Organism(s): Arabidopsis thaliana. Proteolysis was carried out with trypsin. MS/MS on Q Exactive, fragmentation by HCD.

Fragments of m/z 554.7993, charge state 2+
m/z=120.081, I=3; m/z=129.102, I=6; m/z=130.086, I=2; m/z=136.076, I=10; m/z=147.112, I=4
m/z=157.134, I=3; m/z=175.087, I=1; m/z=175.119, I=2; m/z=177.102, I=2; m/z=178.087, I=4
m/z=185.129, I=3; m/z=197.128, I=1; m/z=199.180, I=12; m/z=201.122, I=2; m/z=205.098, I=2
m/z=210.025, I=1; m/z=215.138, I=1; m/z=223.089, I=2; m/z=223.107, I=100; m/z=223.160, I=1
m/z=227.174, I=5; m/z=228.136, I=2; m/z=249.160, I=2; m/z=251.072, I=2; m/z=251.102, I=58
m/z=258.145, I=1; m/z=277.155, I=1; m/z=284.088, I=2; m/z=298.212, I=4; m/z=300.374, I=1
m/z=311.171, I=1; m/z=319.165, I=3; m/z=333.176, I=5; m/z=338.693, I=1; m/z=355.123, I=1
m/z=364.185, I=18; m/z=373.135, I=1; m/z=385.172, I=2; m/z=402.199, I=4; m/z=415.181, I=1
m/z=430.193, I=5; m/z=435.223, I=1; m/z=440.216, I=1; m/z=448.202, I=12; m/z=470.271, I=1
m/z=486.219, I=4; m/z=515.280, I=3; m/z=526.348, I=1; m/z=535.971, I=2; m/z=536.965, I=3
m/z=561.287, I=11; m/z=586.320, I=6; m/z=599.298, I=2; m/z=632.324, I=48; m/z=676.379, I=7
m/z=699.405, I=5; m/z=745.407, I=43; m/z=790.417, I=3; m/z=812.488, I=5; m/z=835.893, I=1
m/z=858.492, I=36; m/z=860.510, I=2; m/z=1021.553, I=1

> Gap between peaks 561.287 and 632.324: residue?
The step is 71.037; alanine (A) has residue mass 71.037 and matches it.

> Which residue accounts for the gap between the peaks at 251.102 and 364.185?
The residue mass of leucine or isoleucine (L/I) is 113.084, which matches the gap of 113.083.

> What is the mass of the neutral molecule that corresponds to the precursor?
In daltons, 1107.584, from (m/z − 1.00728) × 2.

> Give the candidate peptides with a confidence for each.
SYLIAIS[+27.9949]GEK
Probability: 90%

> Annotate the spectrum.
{"129.102": "y(1)-H2O+", "130.086": "y(1)-NH3+", "136.076": "imm Y", "147.112": "y(1)+", "157.134": "internal IA-CO", "185.129": "internal IA", "199.180": "internal LI-CO", "223.107": "a(2)+", "227.174": "internal LI", "249.160": "internal YL-CO", "251.102": "b(2)+", "258.145": "y(2)-H2O+", "277.155": "internal YL", "298.212": "internal LIA", "333.176": "y(3)+", "364.185": "b(3)+", "415.181": "internal IS[+27.9949]GE", "430.193": "y(4)-H2O+", "448.202": "y(4)+", "561.287": "y(5)+", "632.324": "y(6)+", "745.407": "y(7)+", "858.492": "y(8)+", "1021.553": "y(9)+"}

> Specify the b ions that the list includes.
b2 and b3.